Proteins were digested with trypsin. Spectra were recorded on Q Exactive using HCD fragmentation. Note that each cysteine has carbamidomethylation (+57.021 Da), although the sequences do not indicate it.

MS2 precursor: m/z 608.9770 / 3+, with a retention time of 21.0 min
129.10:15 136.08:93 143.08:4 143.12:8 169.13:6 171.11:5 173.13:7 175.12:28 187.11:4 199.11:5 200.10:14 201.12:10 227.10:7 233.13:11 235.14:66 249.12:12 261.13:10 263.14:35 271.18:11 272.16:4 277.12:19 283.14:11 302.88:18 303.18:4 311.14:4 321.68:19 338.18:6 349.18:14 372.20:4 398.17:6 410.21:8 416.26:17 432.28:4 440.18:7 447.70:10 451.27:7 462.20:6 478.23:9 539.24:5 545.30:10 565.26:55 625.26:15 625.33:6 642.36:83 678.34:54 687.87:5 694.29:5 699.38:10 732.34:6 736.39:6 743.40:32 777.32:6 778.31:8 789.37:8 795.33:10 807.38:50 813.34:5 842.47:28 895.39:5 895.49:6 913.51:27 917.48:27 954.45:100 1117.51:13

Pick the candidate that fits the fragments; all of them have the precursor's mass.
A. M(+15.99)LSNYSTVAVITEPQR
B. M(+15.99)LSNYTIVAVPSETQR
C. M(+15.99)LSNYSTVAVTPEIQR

C, that is, M(+15.99)LSNYSTVAVTPEIQR.

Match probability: 99%
Identified fragments: 136.08 (immonium Y), 175.12 (y(1)), 233.13 (a(2)), 261.13 (b(2)), 272.16 (int(TVA)), 303.18 (y(2)), 321.68 (y(5) 2+), 372.20 (y(6) 2+), 416.26 (y(3)), 462.20 (b(4)), 478.23 (int(LSNY)), 545.30 (y(4)), 625.26 (b(5)), 625.33 (y(5)-NH3), 642.36 (y(5)), 694.29 (b(6)-H2O), 743.40 (y(6)), 795.33 (b(7)-H2O), 813.34 (b(7)), 842.47 (y(7)), 895.49 (y(8)-H2O), 913.51 (y(8))